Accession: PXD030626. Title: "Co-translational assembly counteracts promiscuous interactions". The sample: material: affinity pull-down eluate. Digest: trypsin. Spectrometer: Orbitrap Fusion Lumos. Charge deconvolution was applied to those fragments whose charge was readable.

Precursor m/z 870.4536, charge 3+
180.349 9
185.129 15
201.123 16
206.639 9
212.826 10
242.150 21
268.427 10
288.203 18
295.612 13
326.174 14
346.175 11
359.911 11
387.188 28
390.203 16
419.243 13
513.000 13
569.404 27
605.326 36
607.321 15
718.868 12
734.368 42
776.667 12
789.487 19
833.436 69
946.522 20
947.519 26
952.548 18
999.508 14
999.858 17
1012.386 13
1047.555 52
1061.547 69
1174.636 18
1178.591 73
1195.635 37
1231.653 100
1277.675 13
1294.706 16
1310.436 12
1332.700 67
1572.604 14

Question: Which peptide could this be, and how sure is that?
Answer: LQVEHPITEMVTGLDLVEWMIR
Posterior probability: 0.99

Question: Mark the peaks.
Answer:
201.123	VT internal
242.150	b2
288.203	y2
387.188	TGLD internal
419.243	y3
605.326	y4
607.321	b5
734.368	y5
833.436	y6
946.522	y7
1047.555	b9
1061.547	y8
1174.636	y9
1178.591	b10
1231.653	y10
1332.700	y11

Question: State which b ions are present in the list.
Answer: b2, b5, b9 and b10.

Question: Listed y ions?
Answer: y2, y3, y4, y5, y6, y7, y8, y9, y10 and y11.

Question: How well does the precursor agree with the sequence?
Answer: Theoretical m/z = 870.4537, thus error = -0.1 ppm.